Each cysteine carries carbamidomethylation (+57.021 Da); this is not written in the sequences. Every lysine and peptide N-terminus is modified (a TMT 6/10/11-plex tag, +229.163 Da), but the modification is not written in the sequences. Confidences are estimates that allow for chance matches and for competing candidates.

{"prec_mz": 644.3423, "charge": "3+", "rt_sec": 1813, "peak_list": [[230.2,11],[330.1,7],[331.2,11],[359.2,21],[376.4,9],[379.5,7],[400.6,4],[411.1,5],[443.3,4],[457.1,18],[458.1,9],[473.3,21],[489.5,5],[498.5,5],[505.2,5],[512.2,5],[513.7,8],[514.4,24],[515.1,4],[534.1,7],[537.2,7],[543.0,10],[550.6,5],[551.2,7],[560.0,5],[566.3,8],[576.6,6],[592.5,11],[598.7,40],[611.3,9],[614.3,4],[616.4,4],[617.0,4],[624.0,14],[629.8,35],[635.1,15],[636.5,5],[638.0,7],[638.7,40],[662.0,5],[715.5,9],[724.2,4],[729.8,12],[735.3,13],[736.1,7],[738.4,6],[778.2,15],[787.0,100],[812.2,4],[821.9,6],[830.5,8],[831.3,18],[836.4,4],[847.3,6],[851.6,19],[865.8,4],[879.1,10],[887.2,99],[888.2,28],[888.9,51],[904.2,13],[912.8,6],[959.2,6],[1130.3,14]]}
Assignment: EPSSTVNTEVYPK and a sodium ion in place of a proton (+21.982 Da), position not fixed by the fragments
Probability correct: 0.90
Organism: Mus musculus
Neutral mass: 1930.005 Da
Interpreted peaks:
a1: 331.2
b1 or y1-NH3: 359.2
y1: 376.4
y2: 473.3
b8-H2O++: 514.4
y7++: 551.2
b9++: 598.7
y3: 636.5
parent-H2O+++: 638.7
y4: 735.3
y4 13C: 736.1
y11++: 738.4
b12++ or y12-H2O++: 778.2
y12++: 787.0
b6: 830.5

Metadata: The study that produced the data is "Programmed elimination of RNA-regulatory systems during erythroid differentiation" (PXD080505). The study covers Homo sapiens and Mus musculus. Conditions of this sample: material: sorted blood reticulocytes; method: TMT multiplexed, SPS-MS3 with FAIMS; fraction: BPRP fraction 10. Cleaved with trypsin. Tandem mass spectra were obtained by CID. MS2 resolution: low (0.5 m/z tolerance).